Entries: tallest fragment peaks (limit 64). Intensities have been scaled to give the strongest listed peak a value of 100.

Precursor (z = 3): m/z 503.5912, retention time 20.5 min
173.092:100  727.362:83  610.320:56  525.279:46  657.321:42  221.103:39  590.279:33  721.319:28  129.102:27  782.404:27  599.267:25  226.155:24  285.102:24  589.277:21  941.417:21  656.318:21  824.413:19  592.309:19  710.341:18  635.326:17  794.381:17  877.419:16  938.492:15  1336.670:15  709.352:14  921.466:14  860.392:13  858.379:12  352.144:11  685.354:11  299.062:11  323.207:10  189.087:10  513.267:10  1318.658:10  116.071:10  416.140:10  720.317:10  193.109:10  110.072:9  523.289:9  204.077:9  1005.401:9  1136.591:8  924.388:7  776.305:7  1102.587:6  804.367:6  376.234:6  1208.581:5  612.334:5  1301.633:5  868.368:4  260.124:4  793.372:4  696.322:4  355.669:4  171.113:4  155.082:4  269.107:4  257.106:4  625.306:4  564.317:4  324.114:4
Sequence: KPKEEDPPKAESPG - 99%
Theoretical neutral mass: 1507.7518 Da | Precursor error: -0.0 ppm | Explained intensity: 49% | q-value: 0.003
Identified fragments: 173.092: y2; 727.362: b6; 610.320: int. PPKAES; 525.279: b9^2; 782.404: y8; 599.267: int. PKEED; 226.155: b2; 824.413: b7; 710.341: b6-NH3; 1336.670: b12; 709.352: b6-H2O; 921.466: b8; 685.354: y7; 323.207: int. PPK; 513.267: int. PKAES; 1318.658: b12-H2O; 523.289: int. PPKAE; 1102.587: b10-H2O; 612.334: b5; 260.124: y3; 696.322: int. PKEEDP; 355.669: b6-NH3^2; 155.082: y2-H2O

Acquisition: Sample source (organism): Homo sapiens. Conditions of this sample: material: tooth enamel (archaeological remains). No protease step here; the peptides were measured undigested. The instrument was Q Exactive.